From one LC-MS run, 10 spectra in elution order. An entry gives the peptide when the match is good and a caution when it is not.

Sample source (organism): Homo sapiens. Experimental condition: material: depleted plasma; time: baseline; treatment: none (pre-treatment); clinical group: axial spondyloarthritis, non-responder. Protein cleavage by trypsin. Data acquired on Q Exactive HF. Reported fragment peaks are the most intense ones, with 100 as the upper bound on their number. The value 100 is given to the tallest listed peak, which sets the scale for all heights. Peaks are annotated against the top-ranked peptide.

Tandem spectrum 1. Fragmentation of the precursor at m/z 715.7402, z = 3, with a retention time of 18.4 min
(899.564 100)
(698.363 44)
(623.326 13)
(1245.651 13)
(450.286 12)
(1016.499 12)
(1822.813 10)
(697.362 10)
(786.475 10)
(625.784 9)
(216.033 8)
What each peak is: none
Likeliest peptide: unidentified
Observed mass: 2144.199 Da

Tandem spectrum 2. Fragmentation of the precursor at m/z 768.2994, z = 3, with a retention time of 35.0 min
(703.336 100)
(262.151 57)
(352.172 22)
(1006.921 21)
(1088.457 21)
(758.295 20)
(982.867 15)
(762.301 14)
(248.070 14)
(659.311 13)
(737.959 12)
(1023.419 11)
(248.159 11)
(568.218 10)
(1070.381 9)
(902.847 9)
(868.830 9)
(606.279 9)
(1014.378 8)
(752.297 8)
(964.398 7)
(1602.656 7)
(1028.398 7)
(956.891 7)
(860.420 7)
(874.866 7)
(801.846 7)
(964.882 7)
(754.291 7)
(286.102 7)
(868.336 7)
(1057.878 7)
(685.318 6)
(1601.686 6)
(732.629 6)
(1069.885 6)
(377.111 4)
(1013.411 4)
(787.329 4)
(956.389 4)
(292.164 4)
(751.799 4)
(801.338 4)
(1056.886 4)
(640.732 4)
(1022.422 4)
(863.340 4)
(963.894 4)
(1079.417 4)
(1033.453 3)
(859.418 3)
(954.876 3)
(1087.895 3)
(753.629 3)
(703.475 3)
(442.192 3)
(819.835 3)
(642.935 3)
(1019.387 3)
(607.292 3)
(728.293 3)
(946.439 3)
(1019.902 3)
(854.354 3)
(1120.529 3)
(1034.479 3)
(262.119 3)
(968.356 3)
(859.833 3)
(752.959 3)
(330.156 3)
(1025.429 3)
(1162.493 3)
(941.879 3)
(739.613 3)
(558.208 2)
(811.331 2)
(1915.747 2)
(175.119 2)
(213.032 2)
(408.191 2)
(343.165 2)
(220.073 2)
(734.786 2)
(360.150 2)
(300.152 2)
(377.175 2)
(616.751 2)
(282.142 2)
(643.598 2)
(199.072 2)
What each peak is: 248.159 [y2] | 408.191 [y3] | 568.218 [y4] | 819.835 [y14(2+)] | 863.340 [y15(2+)] | 963.894 [y17(2+)] | 1028.398 [y18(2+)] | 248.070 [b2] | 377.111 [b3] | 868.336 [b16(2+)] | 640.732 [y11-NH3(2+)] | 811.331 [y14-NH3(2+)] | 854.354 [y15-H2O(2+)] | 954.876 [y17-H2O(2+)] | 1019.902 [y18-NH3(2+)] | 859.833 [b16-NH3(2+)] | 1069.885 [b19-H2O(2+)] | 1070.381 [b19-NH3(2+)] | 220.073 [a2] | 762.301 [precursor-H2O(3+)] | 868.830 [b16(2+) iso1] | 964.398 [y17(2+) iso1]
Likeliest peptide: SC(cam)ESNSPFPVHPGTAEC(cam)C(cam)TK and a calcium ion in place of two protons (+37.947 Da), position not fixed by the fragments [tentative]
Observed mass: 2301.876 Da

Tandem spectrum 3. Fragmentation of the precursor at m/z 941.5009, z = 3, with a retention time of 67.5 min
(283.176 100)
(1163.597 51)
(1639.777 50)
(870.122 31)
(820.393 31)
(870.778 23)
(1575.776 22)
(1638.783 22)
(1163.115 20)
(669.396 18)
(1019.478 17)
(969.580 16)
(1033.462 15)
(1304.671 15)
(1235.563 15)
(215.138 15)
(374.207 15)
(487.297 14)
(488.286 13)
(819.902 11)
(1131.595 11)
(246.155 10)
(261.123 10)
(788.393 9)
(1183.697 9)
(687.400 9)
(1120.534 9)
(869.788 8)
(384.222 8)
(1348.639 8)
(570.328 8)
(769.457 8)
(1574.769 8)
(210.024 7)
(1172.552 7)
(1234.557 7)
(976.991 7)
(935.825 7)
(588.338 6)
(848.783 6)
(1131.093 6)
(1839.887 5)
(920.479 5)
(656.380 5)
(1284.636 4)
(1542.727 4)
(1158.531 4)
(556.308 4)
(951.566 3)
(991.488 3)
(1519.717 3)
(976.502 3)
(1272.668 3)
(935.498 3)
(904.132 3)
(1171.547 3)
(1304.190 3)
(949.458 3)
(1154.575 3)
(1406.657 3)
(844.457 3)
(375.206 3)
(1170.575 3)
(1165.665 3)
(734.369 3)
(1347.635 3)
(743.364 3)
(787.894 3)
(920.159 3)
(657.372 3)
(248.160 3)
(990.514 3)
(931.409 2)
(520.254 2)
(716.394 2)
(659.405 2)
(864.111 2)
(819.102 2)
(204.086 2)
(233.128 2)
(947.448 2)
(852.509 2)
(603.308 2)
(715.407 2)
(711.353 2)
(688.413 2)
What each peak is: 246.155 [y2] | 375.206 [y3] | 488.286 [y4] | 603.308 [y5] | 716.394 [y6] | 844.457 [y7] | 991.488 [y8] | 1120.534 [y9] | 1235.563 [y10] | 1348.639 [y11] | 743.364 [y12(2+)] | 1542.727 [y13] | 1639.777 [y14] | 820.393 [y14(2+)] | 1839.887 [y16] | 976.991 [y17(2+)] | 1163.597 [y20(2+)] | 1304.671 [y23(2+)] | 870.122 [y23(3+)] | 215.138 [b2] | 1183.697 [b11] | 669.396 [b13(2+)] | 1284.636 [y11-CH4SO] | 711.353 [y12-CH4SO(2+)] | 1575.776 [y14-CH4SO] | 788.393 [y14-CH4SO(2+)] | 1131.595 [y20-CH4SO(2+)] | 1154.575 [y20-H2O(2+)] | 852.509 [b8-H2O] | 920.159 [precursor-CH4SO(3+)] | 935.498 [precursor-H2O(3+)] | 935.825 [precursor-NH3(3+)] | 283.176 [int PGK] | 374.207 [int PYI] | 384.222 [int TPGK] | 520.254 [int PGHLD] | 588.338 [int PYILT] | 656.380 [int PGKPYI]
Likeliest peptide: ITPGKPYILTVPGHLDEM(ox)QLDIQ(deam)AR [fairly confident]
Mass error: +4.4 ppm
Matched intensity: 63%
Bond coverage: 17 of 24
Observed mass: 2821.481 Da
Order not shown by the fragments: I1-T2, P3-K5, P6-I8, T10-V11, A24-R25

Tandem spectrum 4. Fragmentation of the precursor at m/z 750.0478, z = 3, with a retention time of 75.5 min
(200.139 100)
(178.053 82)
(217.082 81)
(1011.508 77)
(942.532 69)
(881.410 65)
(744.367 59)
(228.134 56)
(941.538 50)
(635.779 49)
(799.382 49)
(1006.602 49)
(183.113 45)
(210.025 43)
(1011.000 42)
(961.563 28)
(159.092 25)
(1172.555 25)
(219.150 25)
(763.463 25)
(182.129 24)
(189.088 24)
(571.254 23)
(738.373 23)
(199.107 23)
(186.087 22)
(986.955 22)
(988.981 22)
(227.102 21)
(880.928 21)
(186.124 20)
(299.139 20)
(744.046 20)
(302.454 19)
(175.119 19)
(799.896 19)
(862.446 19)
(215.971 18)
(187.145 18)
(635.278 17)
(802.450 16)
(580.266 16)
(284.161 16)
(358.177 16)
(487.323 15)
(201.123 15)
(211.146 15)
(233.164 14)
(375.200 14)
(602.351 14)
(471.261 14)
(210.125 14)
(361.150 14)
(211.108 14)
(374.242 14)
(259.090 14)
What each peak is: 374.242 [y3] | 487.323 [y4] | 763.463 [y6] | 961.563 [y8] | 799.382 [y13(2+)] | 880.928 [y14(2+)] | 1011.000 [y16(2+)] | 228.134 [b2] | 375.200 [b3] | 881.410 [b14(2+)] | 210.125 [b2-H2O] | 211.108 [b2-NH3] | 358.177 [b3-NH3] | 471.261 [b4-NH3] | 571.254 [b9-NH3(2+)] | 635.278 [b10-H2O(2+)] | 635.779 [b10-NH3(2+)] | 200.139 [a2] | 744.046 [precursor-H2O(3+)] | 744.367 [precursor-NH3(3+)] | 1011.508 [y16(2+) iso1]
Likeliest peptide: QVFLYPEKDEPTYILNIK with a potassium ion in place of a proton (+37.956 Da) (unlocalised) [tentative]
Observed mass: 2247.122 Da

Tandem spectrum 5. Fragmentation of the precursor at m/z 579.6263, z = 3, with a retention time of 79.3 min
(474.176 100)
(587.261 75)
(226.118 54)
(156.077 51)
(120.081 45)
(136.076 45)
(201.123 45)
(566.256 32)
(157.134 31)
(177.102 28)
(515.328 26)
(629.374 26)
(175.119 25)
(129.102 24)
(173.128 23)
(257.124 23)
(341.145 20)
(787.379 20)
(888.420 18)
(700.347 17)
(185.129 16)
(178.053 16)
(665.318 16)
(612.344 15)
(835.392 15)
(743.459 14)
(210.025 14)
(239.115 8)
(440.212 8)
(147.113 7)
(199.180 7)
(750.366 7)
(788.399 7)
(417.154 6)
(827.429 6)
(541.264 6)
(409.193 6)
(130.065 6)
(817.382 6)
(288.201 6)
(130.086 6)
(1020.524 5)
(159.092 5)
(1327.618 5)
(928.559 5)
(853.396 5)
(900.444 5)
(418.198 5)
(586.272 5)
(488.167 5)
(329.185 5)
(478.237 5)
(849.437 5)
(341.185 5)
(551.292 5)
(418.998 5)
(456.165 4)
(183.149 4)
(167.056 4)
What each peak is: 156.077 [y1] | 257.124 [y2] | 417.154 [y3] | 474.176 [y4] | 587.261 [y5] | 700.347 [y6] | 787.379 [y7] | 888.420 [y8] | 1327.618 [y12] | 185.129 [b2] | 750.366 [b7] | 849.437 [b8] | 239.115 [y2-H2O] | 456.165 [y4-H2O] | 157.134 [a2] | 341.145 [int PQ(deam)N] | 440.212 [int PQ(deam)NV] | 541.264 [int PQ(deam)NVT] | 566.256 [int PQPQ(deam)N]
Likeliest peptide: ALPQPQ(deam)NVTSLLGC(cam)TH [tentative]; else ALPQPQN(deam)VTSLLGC(cam)TH [doubtful]; else ALPQ(deam)PQNVTSLLGC(cam)TH [doubtful]
The doubt is over which residue is modified.
Observed mass: 1735.857 Da

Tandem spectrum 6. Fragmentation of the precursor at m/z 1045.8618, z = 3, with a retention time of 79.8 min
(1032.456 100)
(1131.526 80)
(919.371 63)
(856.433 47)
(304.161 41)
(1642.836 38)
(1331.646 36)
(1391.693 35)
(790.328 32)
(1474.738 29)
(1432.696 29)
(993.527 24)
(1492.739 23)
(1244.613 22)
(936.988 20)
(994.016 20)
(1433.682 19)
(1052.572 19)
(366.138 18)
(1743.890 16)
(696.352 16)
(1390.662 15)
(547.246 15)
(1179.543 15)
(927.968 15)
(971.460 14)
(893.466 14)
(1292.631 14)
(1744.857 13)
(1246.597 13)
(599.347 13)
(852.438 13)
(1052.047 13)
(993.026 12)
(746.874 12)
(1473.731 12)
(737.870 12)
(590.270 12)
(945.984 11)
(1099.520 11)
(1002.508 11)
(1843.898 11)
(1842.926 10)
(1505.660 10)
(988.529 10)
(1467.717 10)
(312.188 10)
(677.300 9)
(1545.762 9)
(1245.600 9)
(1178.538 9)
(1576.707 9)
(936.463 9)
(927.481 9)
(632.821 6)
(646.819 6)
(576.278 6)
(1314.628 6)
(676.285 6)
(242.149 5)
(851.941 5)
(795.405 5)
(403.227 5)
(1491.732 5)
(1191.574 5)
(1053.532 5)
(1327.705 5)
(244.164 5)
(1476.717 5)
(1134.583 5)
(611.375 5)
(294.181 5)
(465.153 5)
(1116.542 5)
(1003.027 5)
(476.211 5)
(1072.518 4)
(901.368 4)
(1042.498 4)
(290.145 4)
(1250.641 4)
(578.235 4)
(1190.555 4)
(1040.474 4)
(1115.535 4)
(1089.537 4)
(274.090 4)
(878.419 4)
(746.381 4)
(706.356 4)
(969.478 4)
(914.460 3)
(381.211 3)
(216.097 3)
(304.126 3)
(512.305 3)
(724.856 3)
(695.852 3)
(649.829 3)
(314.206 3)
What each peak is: 304.161 [y2] | 476.211 [y4] | 547.246 [y5] | 676.285 [y6] | 790.328 [y7] | 919.371 [y8] | 1032.456 [y9] | 1131.526 [y10] | 1244.613 [y11] | 1331.646 [y12] | 1432.696 [y13] | 1545.762 [y14] | 1642.836 [y15] | 1743.890 [y16] | 1842.926 [y17] | 1467.717 [y26(2+)] | 314.206 [b3] | 1042.498 [b9] | 1179.543 [b10] | 590.270 [b10(2+)] | 1292.631 [b11] | 646.819 [b11(2+)] | 1391.693 [b12] | 696.352 [b12(2+)] | 1492.739 [b13] | 746.874 [b13(2+)] | 795.405 [b14(2+)] | 851.941 [b15(2+)] | 945.984 [b17(2+)] | 1002.508 [b18(2+)] | 1052.047 [b19(2+)] | 901.368 [y8-H2O] | 1314.628 [y12-NH3] | 1327.705 [b12-CH4SO] | 1474.738 [b13-H2O] | 737.870 [b13-H2O(2+)] | 893.466 [b16-H2O(2+)] | 936.988 [b17-H2O(2+)] | 993.527 [b18-H2O(2+)] | 994.016 [b18-NH3(2+)] | 294.181 [int TPL-H2O] | 312.188 [int TPL] | 512.305 [int PLTSL] | 611.375 [int PLTSLV] | 852.438 [b15(2+) iso1]
Likeliest peptide: SILQ(deam)M(ox)SLDHHIVTPLTSLVIENEAGDER selected as M+1 [fairly confident]
Matched intensity: 66%
Bond coverage: 19 of 27
Observed mass: 3134.564 Da (M+1 peak)
Order not shown by the fragments: S1-I2, Q4-H9, G25-D26, E27-R28

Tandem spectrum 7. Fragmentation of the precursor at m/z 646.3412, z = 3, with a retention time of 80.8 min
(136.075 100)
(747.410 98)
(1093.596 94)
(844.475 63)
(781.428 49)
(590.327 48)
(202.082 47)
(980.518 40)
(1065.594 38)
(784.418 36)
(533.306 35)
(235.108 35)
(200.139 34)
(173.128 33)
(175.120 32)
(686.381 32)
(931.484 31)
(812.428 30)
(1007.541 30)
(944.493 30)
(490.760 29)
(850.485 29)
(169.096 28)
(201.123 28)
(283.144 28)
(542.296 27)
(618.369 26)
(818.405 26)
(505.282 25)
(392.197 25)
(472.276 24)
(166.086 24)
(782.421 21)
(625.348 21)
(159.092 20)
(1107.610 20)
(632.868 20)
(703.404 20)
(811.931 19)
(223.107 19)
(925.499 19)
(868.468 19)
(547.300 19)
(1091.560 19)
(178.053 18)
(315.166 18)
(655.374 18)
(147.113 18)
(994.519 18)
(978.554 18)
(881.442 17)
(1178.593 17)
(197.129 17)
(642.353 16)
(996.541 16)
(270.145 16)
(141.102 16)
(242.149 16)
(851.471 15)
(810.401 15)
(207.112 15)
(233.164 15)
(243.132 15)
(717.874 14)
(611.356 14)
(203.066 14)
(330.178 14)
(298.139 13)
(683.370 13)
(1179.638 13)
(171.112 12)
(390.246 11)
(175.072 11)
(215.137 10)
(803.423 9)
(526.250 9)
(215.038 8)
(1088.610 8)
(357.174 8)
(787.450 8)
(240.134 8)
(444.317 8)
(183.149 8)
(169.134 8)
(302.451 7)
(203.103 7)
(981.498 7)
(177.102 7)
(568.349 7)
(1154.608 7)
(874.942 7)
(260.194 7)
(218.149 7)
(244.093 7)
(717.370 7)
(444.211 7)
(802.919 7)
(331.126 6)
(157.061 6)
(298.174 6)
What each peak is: none
Likeliest peptide: unknown
Observed mass: 1936.002 Da

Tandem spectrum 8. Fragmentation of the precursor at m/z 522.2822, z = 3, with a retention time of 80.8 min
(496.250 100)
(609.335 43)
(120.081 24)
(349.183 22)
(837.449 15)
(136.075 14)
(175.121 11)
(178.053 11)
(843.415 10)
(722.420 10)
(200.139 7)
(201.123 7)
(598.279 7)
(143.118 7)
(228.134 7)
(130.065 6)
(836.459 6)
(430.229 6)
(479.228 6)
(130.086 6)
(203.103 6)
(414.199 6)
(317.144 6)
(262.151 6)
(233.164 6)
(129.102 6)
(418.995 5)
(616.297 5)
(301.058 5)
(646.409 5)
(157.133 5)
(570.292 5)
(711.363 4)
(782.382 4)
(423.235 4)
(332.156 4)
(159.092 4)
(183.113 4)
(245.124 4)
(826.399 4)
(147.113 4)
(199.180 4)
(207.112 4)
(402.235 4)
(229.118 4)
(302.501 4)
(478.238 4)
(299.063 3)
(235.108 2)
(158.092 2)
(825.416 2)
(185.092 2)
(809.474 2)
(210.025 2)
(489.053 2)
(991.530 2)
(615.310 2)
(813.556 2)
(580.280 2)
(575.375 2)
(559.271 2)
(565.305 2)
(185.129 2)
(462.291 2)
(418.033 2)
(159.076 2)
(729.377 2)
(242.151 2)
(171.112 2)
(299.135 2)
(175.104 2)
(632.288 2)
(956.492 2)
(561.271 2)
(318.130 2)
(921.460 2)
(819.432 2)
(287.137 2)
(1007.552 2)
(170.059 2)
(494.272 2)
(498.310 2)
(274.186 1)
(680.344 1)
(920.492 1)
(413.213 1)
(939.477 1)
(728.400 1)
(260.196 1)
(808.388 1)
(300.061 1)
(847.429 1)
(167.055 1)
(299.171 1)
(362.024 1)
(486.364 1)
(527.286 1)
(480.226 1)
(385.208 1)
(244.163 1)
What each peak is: 175.121 [y1] | 262.151 [y2] | 349.183 [y3] | 496.250 [y4] | 609.335 [y5] | 722.420 [y6] | 836.459 [y7] | 203.103 [b2] | 317.144 [b3] | 430.229 [b4] | 559.271 [b5] | 616.297 [b6] | 729.377 [b7] | 843.415 [b8] | 158.092 [y1-NH3] | 245.124 [y2-NH3] | 332.156 [y3-NH3] | 478.238 [y4-H2O] | 479.228 [y4-NH3] | 819.432 [y7-NH3] | 185.092 [b2-H2O] | 299.135 [b3-H2O] | 598.279 [b6-H2O] | 711.363 [b7-H2O] | 825.416 [b8-H2O] | 826.399 [b8-NH3] | 939.477 [b9-NH3] | 402.235 [a4] | 143.118 [int GI-CO] | 171.112 [int GI] | 200.139 [int NI-CO] | 207.112 [int FS-CO] | 228.134 [int NI] | 235.108 [int FS] | 414.199 [int NIQ(deam)G] | 120.081 [immonium F]
Likeliest peptide: TTNIQ(deam)GINLLFSSR [fairly confident]
Mass error: -0.6 ppm
Matched intensity: 63%
Bond coverage: 12 of 13
Observed mass: 1563.825 Da
Order not shown by the fragments: none

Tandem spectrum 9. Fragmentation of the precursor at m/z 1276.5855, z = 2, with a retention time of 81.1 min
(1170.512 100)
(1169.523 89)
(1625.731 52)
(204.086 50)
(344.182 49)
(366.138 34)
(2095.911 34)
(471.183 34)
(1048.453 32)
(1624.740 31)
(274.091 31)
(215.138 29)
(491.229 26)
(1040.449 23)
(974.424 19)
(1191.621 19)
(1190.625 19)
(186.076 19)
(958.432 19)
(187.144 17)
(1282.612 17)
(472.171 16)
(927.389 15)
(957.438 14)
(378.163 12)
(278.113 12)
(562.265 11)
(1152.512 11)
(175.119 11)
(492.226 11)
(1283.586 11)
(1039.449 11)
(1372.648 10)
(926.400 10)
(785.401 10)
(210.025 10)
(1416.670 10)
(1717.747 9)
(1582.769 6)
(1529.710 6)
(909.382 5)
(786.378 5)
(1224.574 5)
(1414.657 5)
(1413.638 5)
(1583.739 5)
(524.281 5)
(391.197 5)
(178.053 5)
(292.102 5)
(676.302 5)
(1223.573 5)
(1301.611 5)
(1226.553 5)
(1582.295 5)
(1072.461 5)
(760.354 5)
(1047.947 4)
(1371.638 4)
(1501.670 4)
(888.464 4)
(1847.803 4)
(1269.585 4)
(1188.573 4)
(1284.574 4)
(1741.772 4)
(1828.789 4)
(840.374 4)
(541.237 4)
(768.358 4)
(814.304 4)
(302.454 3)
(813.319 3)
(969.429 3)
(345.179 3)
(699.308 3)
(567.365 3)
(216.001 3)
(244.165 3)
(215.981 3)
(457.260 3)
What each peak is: 175.119 [y1] | 524.281 [y4] | 785.401 [y6] | 957.438 [y8] | 1072.461 [y9] | 1169.523 [y10] | 1282.612 [y11] | 1413.638 [y12] | 1625.731 [y14] | 2095.911 [y19] | 1048.453 [y19(2+)] | 215.138 [b2] | 344.182 [b3] | 457.260 [b4] | 768.358 [y6-NH3] | 1152.512 [y10-NH3] | 1039.449 [y19-H2O(2+)] | 187.144 [a2] | 471.183 [int PGNSD]
Likeliest peptide: TLEIPGNSDPN(deam)MIPDGDFNSYVR [doubtful]; else TLEIPGNSDPNMIPDGDFN(deam)SYVR [doubtful]
The doubt is over which residue is modified.
Observed mass: 2551.156 Da

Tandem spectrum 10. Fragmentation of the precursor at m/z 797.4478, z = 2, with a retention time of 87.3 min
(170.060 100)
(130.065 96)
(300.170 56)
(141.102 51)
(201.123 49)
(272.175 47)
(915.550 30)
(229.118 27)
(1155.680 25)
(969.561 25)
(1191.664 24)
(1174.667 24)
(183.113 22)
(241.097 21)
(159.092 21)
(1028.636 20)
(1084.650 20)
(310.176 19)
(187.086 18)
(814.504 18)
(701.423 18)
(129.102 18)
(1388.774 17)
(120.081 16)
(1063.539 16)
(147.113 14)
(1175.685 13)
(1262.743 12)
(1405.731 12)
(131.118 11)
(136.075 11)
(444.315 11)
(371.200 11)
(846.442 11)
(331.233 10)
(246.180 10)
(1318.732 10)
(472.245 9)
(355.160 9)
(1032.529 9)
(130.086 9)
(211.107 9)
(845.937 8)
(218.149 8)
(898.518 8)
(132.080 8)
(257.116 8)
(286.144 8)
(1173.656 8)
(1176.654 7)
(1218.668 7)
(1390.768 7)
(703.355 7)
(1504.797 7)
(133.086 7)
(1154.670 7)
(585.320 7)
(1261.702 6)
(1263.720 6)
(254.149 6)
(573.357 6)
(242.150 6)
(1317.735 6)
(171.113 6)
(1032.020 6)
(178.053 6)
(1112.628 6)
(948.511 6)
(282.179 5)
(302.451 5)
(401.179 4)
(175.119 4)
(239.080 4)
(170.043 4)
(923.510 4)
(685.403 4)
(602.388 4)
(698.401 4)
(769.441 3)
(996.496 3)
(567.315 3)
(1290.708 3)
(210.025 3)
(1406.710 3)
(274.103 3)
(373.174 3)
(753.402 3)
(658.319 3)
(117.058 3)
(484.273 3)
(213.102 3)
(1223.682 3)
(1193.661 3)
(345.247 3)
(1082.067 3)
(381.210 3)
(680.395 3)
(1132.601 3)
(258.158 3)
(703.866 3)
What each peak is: none
Likeliest peptide: unassigned
Observed mass: 1592.881 Da